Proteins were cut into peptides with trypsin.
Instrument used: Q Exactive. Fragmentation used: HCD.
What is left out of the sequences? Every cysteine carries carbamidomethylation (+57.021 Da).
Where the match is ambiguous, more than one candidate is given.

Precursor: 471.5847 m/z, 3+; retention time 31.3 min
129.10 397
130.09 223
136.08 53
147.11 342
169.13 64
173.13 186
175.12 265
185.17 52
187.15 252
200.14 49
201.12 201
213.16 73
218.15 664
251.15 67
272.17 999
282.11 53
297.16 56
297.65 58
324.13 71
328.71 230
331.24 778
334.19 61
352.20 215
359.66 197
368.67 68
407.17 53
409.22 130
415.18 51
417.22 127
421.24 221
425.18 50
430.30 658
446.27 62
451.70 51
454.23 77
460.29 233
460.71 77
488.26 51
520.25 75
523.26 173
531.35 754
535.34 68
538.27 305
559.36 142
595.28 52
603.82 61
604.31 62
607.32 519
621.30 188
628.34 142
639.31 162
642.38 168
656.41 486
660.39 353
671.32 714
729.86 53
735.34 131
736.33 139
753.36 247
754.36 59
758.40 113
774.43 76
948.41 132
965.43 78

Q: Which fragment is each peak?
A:
- y1 +K, 147.11
- y2 +A, 218.15
- y3 +L, 331.24
- y4 +V, 430.30
- y5 +T, 531.35
- y6 +E, 660.39
- y7 +N, 774.43
- b3 +TLH, 352.20
- b4 +G, 409.22
- b5 +E, 538.27
- b6 +T, 639.31
- b7 +N, 753.36
- y1-H2O, 129.10
- y1-NH3, 130.09
- y2-H2O, 200.14
- y2-NH3, 201.12
- y6-H2O, 642.38
- b3-H2O, 334.19
- b5-H2O, 520.25
- b6-H2O, 621.30
- b7-NH3, 736.33
- b7-NH3++, 368.67
- b9-H2O, 965.43
- a2, 187.15
- int(VL-CO), 185.17
- int(VL), 213.16
- int(LH), 251.15
- int(HGE), 324.13
- int(HGET), 425.18

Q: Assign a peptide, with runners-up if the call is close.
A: TLHGETNETVLAK (prob. 99%)

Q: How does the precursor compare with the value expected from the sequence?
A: m/z calculated: 471.5842. Resulting error: +1.1 ppm.

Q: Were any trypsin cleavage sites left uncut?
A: No missed sites.

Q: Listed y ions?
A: y1, y2, y3, y4, y5, y6 and y7.

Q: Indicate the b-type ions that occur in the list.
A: b3, b4, b5, b6 and b7.